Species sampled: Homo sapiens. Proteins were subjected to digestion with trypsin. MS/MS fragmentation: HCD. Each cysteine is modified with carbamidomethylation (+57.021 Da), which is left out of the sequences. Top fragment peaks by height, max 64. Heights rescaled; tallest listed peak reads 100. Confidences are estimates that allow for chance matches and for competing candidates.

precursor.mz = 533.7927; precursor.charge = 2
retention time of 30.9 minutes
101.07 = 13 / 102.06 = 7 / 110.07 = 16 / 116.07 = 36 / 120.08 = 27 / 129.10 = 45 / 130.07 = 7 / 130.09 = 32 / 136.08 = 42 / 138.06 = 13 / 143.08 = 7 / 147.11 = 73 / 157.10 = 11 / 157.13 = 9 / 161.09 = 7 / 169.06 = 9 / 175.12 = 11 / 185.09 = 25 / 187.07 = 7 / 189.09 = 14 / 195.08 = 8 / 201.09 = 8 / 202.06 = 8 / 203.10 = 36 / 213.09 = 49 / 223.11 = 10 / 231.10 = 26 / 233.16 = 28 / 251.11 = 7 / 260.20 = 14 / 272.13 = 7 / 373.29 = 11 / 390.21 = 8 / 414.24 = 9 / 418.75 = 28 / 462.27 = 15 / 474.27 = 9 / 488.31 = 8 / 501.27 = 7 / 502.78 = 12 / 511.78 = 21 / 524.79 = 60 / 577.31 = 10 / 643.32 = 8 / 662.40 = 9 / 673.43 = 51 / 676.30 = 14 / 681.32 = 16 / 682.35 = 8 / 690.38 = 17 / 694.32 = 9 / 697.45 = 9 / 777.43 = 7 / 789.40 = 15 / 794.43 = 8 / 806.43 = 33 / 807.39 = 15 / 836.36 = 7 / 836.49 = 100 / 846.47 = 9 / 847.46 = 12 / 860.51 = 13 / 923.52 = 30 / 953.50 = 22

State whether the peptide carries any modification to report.
Yes, the peptide is modified: acetylation on the N-terminus.

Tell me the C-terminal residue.
K, lysine.

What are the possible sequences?
#1 [Acetyl]-TSYGKDLIK | firm, 99%

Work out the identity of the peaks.
836.49 = y_7; 147.11 = y_1; 524.79 = precursor-H2O^2; 673.43 = y_6; 213.09 = b_2-H2O; 129.10 = y_1-H2O; 136.08 = immonium Y; 203.10 = a_2; 116.07 = a_1; 130.09 = y_1-NH3; 923.52 = y_8; 418.75 = y_7^2; 231.10 = b_2; 807.39 = b_7; 676.30 = b_6-H2O; 260.20 = y_2; 373.29 = y_3; 223.11 = internal SY-CO; 488.31 = y_4; 251.11 = internal SY

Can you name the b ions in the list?
b2 and b7.